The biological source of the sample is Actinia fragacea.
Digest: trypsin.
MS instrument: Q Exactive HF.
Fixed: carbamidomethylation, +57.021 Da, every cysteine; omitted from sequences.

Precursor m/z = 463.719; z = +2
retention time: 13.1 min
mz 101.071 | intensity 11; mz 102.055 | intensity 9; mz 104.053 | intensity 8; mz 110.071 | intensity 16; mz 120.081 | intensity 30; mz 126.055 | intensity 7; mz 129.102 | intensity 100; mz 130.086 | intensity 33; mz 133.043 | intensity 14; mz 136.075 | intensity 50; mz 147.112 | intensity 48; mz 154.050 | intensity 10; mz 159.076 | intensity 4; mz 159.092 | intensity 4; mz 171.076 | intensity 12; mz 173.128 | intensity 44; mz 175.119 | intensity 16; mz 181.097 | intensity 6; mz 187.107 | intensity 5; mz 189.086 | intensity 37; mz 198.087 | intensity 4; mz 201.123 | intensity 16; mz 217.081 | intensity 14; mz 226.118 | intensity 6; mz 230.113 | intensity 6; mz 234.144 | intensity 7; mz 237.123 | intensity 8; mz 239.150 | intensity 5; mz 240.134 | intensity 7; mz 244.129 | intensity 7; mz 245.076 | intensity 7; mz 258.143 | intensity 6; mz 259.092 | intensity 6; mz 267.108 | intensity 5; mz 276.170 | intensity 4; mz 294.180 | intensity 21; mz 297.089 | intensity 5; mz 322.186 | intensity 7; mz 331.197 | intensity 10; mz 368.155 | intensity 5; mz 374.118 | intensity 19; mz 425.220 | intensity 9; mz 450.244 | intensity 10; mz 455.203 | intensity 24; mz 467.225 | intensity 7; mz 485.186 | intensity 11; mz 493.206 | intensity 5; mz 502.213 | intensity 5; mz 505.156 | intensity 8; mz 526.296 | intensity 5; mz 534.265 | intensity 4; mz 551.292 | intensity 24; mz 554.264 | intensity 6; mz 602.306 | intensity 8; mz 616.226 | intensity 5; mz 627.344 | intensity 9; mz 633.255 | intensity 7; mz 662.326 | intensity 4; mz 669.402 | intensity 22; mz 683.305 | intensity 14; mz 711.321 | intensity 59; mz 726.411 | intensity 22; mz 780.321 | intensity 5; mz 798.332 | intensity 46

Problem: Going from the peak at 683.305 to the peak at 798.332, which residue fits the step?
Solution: The interval measures 115.027 and matches aspartate (D), residue mass 115.027.

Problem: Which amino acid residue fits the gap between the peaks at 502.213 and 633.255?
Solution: The match is methionine (M): gap 131.042, residue mass 131.040.

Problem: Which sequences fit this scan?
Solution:
  KDEEMFK: 0.99

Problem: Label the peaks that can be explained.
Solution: y1 (147.112) | y2 (294.180) | y3 (425.220) | y4 (554.264) | y5 (683.305) | y6 (798.332) | b2 (244.129) | b4 (502.213) | b5 (633.255) | b6 (780.321) | y1-H2O (129.102) | y1-NH3 (130.086) | y2-H2O (276.170) | b2-H2O (226.118) | b4-NH3 (485.186) | b5-NH3 (616.226) | prec-NH3²⁺ (455.203) | internal DEE (374.118) | internal DEEM (505.156) | immonium E (102.055) | immonium M (104.053) | immonium F (120.081)

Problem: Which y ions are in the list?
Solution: y1, y2, y3, y4, y5 and y6.

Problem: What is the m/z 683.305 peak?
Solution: The ion y5 accounts for m/z 683.305: the last 5 residues (EEMFK), charge 1+.

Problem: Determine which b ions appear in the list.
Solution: b2, b4, b5 and b6.